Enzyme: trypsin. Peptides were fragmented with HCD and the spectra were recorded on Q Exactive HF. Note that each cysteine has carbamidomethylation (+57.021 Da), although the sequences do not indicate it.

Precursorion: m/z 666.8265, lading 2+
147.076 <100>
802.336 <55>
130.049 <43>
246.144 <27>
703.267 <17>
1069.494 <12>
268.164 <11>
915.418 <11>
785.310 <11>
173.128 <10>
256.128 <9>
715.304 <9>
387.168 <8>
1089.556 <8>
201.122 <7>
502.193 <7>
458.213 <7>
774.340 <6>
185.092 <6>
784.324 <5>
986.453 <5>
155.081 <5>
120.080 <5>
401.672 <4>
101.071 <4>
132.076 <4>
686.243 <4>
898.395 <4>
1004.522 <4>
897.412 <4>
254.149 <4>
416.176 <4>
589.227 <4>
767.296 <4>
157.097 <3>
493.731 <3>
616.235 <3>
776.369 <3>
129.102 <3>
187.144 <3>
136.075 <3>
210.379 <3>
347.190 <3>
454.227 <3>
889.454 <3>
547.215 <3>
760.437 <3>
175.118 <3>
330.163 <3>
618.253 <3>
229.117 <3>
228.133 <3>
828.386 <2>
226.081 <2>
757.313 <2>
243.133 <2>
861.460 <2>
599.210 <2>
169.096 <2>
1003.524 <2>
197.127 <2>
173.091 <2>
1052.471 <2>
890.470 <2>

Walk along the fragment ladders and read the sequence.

The neutral mass calculated from the precursor m/z 666.8265 and charge 2+ is 1331.638 Da.

y series, reading in from the C-terminus, initial value water plus a proton (19.018):
y1 147.076: +128.058 = Q
y2 246.144: +99.068 = V
y3 347.190: +101.046 = T
Last y ion to MH+: 985.46 = a gap, left open

Reading the b ions from the N-terminus, with a proton (1.007) as the start:
b2 185.092: +184.085 = a mass that would fit P + S
b3 256.128: +71.036 = A
b4 387.168: +131.040 = M
b6 589.227: +202.059 = a mass that would fit A + M, or D + S
b7 703.267: +114.040 = N
b8 802.336: +99.069 = V
b9 915.418: +113.082 = L/I
b10 986.453: +71.035 = A
From the last b ion to the whole peptide (MH+ - H2O): 328.18 = a gap, left open

Partial sequence: <184.085>AM<202.059>NVLATVQ. L = Leu or Ile.

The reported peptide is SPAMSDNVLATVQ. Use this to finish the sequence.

SP weighs 184.085, for the gap of 184.085.
SD weighs 202.059, for the gap of 202.059.
Total: 1331.639 Da calculated, 1331.638 Da from the precursor.

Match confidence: 0.99
Identified fragments:
mz,ion
101.071,immonium Q
130.049,y1-NH3
147.076,y1
155.081,internal AT-H2O
157.097,a2
169.096,internal PA
173.091,internal AT
173.128,internal TV-CO
185.092,b2
201.122,internal TV
228.133,a3
229.117,y2-NH3
246.144,y2
256.128,b3
330.163,y3-NH3
347.190,y3
387.168,b4
416.176,internal SDNV
502.193,internal PAMSD
589.227,b6
616.235,internal PAMSDN
686.243,b7-NH3
703.267,b7
774.340,a8
784.324,b8-H2O
785.310,b8-NH3
802.336,b8
897.412,b9-H2O
898.395,b9-NH3
915.418,b9
986.453,b10
1069.494,b11-H2O